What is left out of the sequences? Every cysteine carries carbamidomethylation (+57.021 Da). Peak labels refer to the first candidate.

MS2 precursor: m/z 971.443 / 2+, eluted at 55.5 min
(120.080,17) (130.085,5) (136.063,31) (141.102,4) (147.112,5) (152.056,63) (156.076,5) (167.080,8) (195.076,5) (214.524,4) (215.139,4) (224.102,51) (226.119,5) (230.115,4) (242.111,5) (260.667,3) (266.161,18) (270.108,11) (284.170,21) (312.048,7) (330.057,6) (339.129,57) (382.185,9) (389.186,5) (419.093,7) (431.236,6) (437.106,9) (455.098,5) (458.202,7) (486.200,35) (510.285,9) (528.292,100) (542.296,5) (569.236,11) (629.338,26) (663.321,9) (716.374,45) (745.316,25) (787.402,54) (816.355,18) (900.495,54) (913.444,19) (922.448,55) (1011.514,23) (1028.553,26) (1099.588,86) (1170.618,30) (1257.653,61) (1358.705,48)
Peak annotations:
147.112 → y1 +K
284.170 → y2 +H
431.236 → y3 +F
528.292 → y4 +P
629.338 → y5 +T
716.374 → y6 +S
787.402 → y7 +A
900.495 → y8 +L
1028.553 → y9 +Q
1099.588 → y10 +A
1170.618 → y11 +A
1257.653 → y12 +S
1358.705 → y13 +T
437.106 → b4
130.085 → y1-17
266.161 → y2-18
510.285 → y4-18
1011.514 → y9-17
167.080 → b2-98
224.102 → b3-98
339.129 → b4-98
419.093 → b4-18
486.200 → b5-98
745.316 → b8-98
816.355 → b9-98
922.448 → precursor-98^2
230.115 → int(SAA)
270.108 → int(PGD)
382.185 → int(PFH)
120.080 → immonium F
Interpretation: S[Phospho]PGDFTSAAQLASTPFHK (confidence 99%)
Chemical formula: C83H125N22O30P | Theoretical neutral mass: 1940.8670 Da | Cleavages seen: 14 of 17 | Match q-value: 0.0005 | Source protein: Mitotic checkpoint serine/threonine-protein kinase BUB1 (BUB1, O43683) | Location: 596-613 | Species: Homo sapiens

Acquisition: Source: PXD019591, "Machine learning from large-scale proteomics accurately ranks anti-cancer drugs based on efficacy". The biological source of the sample is Homo sapiens. Sample details: material: cancer cell line. Enzyme: trypsin. These spectra were measured on Q Exactive Plus.